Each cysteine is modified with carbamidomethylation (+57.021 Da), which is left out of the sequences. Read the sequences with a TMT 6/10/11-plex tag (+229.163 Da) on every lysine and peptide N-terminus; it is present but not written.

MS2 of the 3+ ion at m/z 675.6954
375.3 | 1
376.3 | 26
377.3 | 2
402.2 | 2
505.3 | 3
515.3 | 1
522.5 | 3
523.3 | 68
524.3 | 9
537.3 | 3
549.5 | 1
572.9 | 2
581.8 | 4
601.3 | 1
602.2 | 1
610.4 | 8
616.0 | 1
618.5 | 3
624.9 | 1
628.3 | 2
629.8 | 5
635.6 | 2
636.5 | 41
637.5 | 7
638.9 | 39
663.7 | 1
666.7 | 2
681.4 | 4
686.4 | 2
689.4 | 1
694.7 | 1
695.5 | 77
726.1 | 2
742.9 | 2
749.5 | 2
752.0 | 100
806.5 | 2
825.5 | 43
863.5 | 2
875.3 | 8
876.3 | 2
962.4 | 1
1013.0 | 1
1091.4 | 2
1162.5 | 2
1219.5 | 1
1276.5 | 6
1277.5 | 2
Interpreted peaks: 376.3 [y(1) +K]; 523.3 [y(2) +F]; 636.5 [y(3) +L]; 749.5 [y(4) +I]; 806.5 [y(5) +G]; 863.5 [y(6) +G]; 875.3 [b(5)]; 1162.5 [b(8) +SEA]; 581.8 [b(8)++]; 610.4 [b(9)++ +G]; 1276.5 [b(10) +G]; 638.9 [b(10)++]; 695.5 [b(11)++ +I]; 752.0 [b(12)++ +L]; 825.5 [b(13)++ +F]; 505.3 [y(2)-H2O]; 618.5 [y(3)-H2O]; 537.3 [b(7)-H2O++]; 629.8 [b(10)-H2O++]; 742.9 [b(12)-H2O++]; 377.3 [y(1) iso1]; 524.3 [y(2) iso1]; 637.5 [y(3) iso1]; 876.3 [b(5) iso1]; 1277.5 [b(10) iso1]
Proposed peptide: EQDSWSEAGGILFK [firm, 99%]
Theoretical neutral mass: 2024.0621 Da | Matched intensity: 92% | Bond coverage: 7 of 13 | From protein: Chromatin assembly factor 1 subunit A (CHAF1A, Q13111) | Protein positions: 221-234 | Residues the ladder does not order: E1-W5, S6-A8

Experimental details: The sample material stems from Homo sapiens. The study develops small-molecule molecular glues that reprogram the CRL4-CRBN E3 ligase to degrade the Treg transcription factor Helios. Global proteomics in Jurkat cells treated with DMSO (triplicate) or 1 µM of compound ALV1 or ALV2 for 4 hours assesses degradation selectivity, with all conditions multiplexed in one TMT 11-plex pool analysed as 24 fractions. Sample details: run type: fraction series; strain: Jurkat; material: cells; health: T-cell acute lymphoblastic leukemia cell line; time: 4 hours; tmt channels: vehicle (DMSO) x3, ALV1 1 µM, ALV2 1 µM; fraction: 6. Protease used: trypsin. The measurements used Orbitrap Fusion Lumos as the mass spectrometer and CID for fragmentation. Fragments were measured at unit resolution, so match them within 0.5 m/z.